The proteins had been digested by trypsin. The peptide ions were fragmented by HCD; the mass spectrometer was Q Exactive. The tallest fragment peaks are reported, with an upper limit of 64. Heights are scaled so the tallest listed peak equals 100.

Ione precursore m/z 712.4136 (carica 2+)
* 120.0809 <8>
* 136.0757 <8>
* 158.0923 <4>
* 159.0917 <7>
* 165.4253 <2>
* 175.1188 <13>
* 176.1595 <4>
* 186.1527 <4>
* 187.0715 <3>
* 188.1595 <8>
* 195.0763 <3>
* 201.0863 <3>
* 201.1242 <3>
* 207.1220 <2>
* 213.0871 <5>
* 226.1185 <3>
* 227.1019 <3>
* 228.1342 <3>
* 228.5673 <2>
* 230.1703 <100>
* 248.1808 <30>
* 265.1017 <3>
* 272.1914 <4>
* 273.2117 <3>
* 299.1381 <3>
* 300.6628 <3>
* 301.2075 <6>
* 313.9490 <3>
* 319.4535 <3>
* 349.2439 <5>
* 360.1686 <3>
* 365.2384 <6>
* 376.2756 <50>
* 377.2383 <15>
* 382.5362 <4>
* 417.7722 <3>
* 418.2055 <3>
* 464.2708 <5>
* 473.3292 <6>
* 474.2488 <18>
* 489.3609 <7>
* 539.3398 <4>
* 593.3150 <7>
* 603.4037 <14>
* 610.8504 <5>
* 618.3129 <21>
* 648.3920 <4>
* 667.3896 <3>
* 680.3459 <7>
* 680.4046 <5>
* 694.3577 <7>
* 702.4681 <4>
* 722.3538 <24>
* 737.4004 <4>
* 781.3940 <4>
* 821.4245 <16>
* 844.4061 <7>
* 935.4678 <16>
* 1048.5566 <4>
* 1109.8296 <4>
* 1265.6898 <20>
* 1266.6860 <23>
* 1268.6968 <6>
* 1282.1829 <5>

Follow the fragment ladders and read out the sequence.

Precursor m/z 712.4136, charge 2+, neutral mass 1422.813 Da.

y series (read from the C-terminus; start 19.018, water plus a proton):
y1 376.2756: +357.2578 = K(+229.16)
y2 489.3609: +113.0853 = L/I
y3 603.4037: +114.0428 = N
y4 702.4681: +99.0644 = V
Remainder from the last y ion to MH+: 721.35 = a stretch of undetermined residues

We read the b series from the N-terminus, starting from a proton (1.007):
b1 377.2383: +376.2310 = F with the terminal +229.16
b2 464.2708: +87.0325 = S
b3 593.3150: +129.0442 = E
b4 722.3538: +129.0388 = E
b5 821.4245: +99.0707 = V
b6 935.4678: +114.0433 = N
b7 1048.5566: +113.0888 = L/I
Whole peptide (MH+, less water) minus the last b ion: 357.25 = K(+229.16)

Result: [+229.1629]-FSEEVNIK[+229.1629], 1422.812 Da (calculated). The masses do not tell L from I, so that choice is not read from the ladders.

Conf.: 0.99
Peak identities: 120.0809 -> immonium F, 230.1703 -> whole tag, 349.2439 -> a1, 376.2756 -> y1, 377.2383 -> b1, 464.2708 -> b2, 489.3609 -> y2, 593.3150 -> b3, 603.4037 -> y3, 694.3577 -> a4, 702.4681 -> y4, 722.3538 -> b4, 821.4245 -> b5, 935.4678 -> b6, 1048.5566 -> b7